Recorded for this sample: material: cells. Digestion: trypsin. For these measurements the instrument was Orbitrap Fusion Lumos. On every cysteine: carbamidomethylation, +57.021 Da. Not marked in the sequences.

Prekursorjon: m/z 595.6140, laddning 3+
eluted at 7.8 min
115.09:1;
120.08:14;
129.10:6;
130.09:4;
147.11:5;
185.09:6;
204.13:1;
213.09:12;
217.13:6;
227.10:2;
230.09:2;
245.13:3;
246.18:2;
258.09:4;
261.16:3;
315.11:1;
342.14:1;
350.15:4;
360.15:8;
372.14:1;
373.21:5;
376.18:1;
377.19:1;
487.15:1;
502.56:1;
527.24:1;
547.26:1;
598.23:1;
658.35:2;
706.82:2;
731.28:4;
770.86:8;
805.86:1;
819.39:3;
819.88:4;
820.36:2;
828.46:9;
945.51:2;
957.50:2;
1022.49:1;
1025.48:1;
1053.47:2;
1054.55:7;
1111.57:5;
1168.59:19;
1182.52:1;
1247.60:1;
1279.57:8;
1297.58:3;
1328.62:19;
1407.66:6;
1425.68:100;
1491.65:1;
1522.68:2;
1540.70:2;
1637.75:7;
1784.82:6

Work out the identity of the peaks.
120.08 = imm. F; 129.10 = y(1)-18; 130.09 = y(1)-17; 147.11 = y(1); 185.09 = internal PD-28; 213.09 = internal PD; 217.13 = a(2); 227.10 = internal PE; 230.09 = internal PC-28; 245.13 = b(2); 258.09 = internal PC; 315.11 = internal PCG; 342.14 = b(3)-18; 360.15 = b(3); 372.14 = internal PCGG; 373.21 = y(3); 598.23 = internal PCGGPE; 658.35 = y(5); 706.82 = b(13)^2; 731.28 = b(7); 770.86 = y(14)^2; 819.39 = y(15)^2; 819.88 = b(15)^2; 828.46 = y(7); 957.50 = y(8); 1054.55 = y(9); 1111.57 = y(10); 1168.59 = y(11); 1328.62 = y(12); 1407.66 = y(13)-18; 1425.68 = y(13); 1491.65 = b(14)-18; 1522.68 = y(14)-18; 1540.70 = y(14); 1637.75 = y(15); 1784.82 = precursor

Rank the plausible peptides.
FPDPCGGPEGLREPEK
Confidence: very strong, 99%

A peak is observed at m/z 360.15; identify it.
m/z 360.15 = b(3); the first 3 residues (FPD), charge 1+.

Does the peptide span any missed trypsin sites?
1: after R12.

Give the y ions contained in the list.
y1, y3, y5, y7, y8, y9, y10, y11, y12, y13, y14 and y15.

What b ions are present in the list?
b2, b3, b7, b13 and b15.